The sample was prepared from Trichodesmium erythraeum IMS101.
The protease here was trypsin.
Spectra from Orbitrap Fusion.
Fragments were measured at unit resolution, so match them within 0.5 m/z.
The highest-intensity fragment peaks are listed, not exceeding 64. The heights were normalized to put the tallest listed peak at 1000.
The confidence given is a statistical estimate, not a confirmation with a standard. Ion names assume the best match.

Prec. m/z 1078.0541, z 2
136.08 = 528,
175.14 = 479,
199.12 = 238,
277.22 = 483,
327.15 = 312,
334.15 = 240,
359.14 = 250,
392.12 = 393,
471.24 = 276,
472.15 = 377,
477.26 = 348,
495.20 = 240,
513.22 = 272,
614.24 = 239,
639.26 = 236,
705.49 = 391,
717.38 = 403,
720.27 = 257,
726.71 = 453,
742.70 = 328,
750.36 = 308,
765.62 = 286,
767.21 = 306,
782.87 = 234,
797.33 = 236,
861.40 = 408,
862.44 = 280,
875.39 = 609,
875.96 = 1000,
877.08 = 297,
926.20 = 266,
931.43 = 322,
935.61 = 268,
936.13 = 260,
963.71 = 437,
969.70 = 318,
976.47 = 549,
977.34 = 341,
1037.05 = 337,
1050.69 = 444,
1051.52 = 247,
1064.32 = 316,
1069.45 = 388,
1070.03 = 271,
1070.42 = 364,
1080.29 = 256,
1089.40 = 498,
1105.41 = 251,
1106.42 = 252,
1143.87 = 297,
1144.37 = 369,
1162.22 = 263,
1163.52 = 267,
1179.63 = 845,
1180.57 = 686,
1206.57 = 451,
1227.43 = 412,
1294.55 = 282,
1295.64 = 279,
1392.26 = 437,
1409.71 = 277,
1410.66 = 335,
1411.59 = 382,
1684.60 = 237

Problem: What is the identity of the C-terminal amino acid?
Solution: The residue is arginine (R).

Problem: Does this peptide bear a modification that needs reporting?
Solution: None to report.

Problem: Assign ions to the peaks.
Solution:
- y1, 175.14
- y3, 359.14
- y7, 717.38
- y10, 1050.69
- y11, 1179.63
- y12, 1294.55
- y13, 1409.71
- y13²⁺, 705.49
- y16²⁺, 875.96
- b2, 277.22
- b4, 477.26
- b7, 861.40
- b8, 976.47
- b9, 1105.41
- precursor-NH3²⁺, 1070.03
- immonium Y, 136.08
- b7+i, 862.44
- b8+i, 977.34
- y10+i, 1051.52
- y11+i, 1180.57
- y12+i, 1295.64

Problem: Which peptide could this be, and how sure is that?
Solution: IYEAIRDDEGYISSALLAR
Match confidence: 99%

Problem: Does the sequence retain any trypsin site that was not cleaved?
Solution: Yes; the enzyme missed 1, after R6.

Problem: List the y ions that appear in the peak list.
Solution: y1, y3, y7, y10, y11, y12, y13 and y16.